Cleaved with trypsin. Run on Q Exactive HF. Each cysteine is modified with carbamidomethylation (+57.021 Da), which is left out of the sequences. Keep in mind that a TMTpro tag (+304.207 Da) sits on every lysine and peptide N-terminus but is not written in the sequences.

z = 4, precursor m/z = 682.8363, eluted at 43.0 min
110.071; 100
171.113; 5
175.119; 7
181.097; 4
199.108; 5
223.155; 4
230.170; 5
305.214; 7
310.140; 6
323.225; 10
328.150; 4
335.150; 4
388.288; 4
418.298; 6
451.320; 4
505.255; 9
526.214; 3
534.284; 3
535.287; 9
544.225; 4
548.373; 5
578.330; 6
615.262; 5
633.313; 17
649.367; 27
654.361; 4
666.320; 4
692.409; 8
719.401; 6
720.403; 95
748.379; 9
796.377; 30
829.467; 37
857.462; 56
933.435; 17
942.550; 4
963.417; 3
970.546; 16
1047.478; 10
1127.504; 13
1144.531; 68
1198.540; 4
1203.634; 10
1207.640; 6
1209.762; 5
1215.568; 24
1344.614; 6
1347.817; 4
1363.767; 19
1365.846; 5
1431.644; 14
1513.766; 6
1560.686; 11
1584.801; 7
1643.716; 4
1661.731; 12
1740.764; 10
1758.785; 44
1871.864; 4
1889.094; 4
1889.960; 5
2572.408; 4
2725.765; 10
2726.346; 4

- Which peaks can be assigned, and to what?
  175.119 (y1), 335.150 (y2), 505.255 (y4), 633.313 (y5), 796.377 (y6), 933.435 (y7), 1047.478 (y8), 1144.531 (y9), 1215.568 (y10), 1344.614 (y11), 1431.644 (y12), 1560.686 (y13), 1661.731 (y14), 1758.785 (y15), 1871.864 (y16), 418.298 (b1), 578.330 (b2), 649.367 (b3), 720.403 (b4), 857.462 (b5), 970.546 (b6), 1513.766 (b11), 1584.801 (b12), 1127.504 (y9-NH3), 1198.540 (y10-NH3), 1643.716 (y14-H2O), 1740.764 (y15-H2O), 748.379 (b11-H2O^2), 692.409 (a4), 829.467 (a5), 942.550 (a6), 171.113 (AV internal), 181.097 (PT-H2O internal), 199.108 (PT internal), 310.140 (PTE-H2O internal), 328.150 (PTE internal), 544.225 (PTESE internal), 615.262 (PTESEA internal), 110.071 (H immonium), 305.214 (cleaved tag)

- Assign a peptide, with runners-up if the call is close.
  * ICAAHLPTESEAPNHYQAVCR (almost certain, 99%)

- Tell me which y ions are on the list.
  y1, y2, y4, y5, y6, y7, y8, y9, y10, y11, y12, y13, y14, y15 and y16.

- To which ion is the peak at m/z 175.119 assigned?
  mz=175.119; ion=y1; description=the last residue (R), charge 1+